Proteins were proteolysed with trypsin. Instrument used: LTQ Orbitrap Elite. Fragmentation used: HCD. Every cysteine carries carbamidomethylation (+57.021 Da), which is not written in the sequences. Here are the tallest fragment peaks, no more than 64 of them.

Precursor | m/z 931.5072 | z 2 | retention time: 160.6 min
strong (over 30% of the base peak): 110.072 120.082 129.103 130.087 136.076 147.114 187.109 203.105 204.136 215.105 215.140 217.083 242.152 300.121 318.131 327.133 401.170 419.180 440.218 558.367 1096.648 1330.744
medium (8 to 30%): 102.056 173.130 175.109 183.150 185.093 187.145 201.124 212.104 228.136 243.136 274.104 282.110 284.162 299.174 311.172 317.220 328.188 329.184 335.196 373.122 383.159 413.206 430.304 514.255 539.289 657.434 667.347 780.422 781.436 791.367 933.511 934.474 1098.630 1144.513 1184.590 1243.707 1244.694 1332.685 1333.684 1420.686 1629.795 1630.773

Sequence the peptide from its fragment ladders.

The precursor appears at m/z 931.5072 with charge 2+; its neutral mass is 1861.000 Da.

Beginning at water plus a proton (19.018), read the y ions from the C-terminus:
y1 147.114: +128.096 = K
y2 204.136: +57.022 = G
y3 317.220: +113.084 = L/I
y4 430.304: +113.084 = L/I
y(n) 558.367: +128.063 = possibly Q, or A + G (order not shown)
y(n) 657.434: +99.067 = V
y(n) 1096.648: +439.214 = a gap (residues unknown)
y(n) 1243.707: +147.059 = F
y(n) 1330.744: +87.037 = S
Taking the last y ion from MH+ leaves 531.26 = a gap (residues unknown)

b series read N-terminus first; origin at a proton (1.007):
b2 203.105: +202.098 = perhaps T + T
b3 318.131: +115.026 = D
b4 419.180: +101.049 = T

Across the two ladders, b 419.180 to the complement of y 1330.744: 113.09 = L/I

From these steps alone: (202.098 Da)DTLSF(439.214 Da)V(128.063 Da)LLGK. Mass does not tell L from I, so L stands for either.

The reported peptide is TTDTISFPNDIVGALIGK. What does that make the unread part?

202.098 = TT (calculated 202.095)
439.214 = PNDI (calculated 439.207)
128.063 = GA (calculated 128.059)
The peptide's calculated mass is 1860.983 Da.

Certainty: 0.99
Peak assignments:
  120.082 immonium F
  129.103 y_1-H2O
  130.087 y_1-NH3
  147.114 y_1
  173.130 internal IS-CO
  175.109 a_2
  185.093 b_2-H2O
  187.109 y_2-NH3
  187.145 internal TI-CO
  201.124 internal IS
  203.105 b_2
  204.136 y_2
  212.104 internal PN
  215.140 internal TI
  217.083 internal TD
  228.136 internal VGA
  242.152 internal GAL
  300.121 b_3-H2O
  317.220 y_3
  318.131 b_3
  327.133 internal PND
  328.188 internal DIV
  401.170 b_4-H2O
  419.180 b_4
  430.304 y_4
  440.218 internal PNDI
  514.255 b_5-H2O
  539.289 internal PNDIV
  558.367 y_6
  657.434 y_7
  1096.648 y_11
  1243.707 y_12
  1330.744 y_13